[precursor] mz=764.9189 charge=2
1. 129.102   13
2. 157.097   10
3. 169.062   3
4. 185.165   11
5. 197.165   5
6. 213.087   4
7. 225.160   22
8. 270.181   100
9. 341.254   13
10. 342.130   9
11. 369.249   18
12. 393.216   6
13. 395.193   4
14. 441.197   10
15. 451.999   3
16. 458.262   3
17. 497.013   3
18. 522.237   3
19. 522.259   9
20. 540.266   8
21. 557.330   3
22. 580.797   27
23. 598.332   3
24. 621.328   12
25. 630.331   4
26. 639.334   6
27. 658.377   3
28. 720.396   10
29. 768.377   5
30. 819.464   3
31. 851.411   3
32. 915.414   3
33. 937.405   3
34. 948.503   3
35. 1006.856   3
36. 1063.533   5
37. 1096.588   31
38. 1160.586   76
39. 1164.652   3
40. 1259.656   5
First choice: GVLVPDEVVVEM(+15.99)VK - 99%
Modifications: oxidation on M12 | Chemical formula: C68H117N15O22S | Monoisotopic mass: 1527.8218 Da | Precursor mass error: +0.9 ppm | Matched intensity: 84% | Cleavages seen: 10 of 13 | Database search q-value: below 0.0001 | From protein: adenylate kinase (CHLRE_12g494850v5, A8JDN2) | Protein's organism: Chlamydomonas reinhardtii | Neutral mass: 1527.823 Da
Assignments: 129.102 a2; 157.097 b2; 213.087 internal PD; 270.181 b3; 341.254 a4; 342.130 internal PDE; 369.249 b4; 393.216 y3; 441.197 internal VPDE; 458.262 y4-CH4SO; 522.259 y4; 540.266 internal PDEVV; 557.330 y5-CH4SO; 580.797 y10++; 598.332 y11-CH4SO++; 621.328 y5; 630.331 y11++; 639.334 internal PDEVVV; 720.396 y6; 819.464 y7; 948.503 y8; 1063.533 y9; 1096.588 y10-CH4SO; 1160.586 y10; 1259.656 y11

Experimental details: The sample was taken from Chlamydomonas reinhardtii. Enzymatic digestion was performed using trypsin. MS used: Orbitrap Fusion.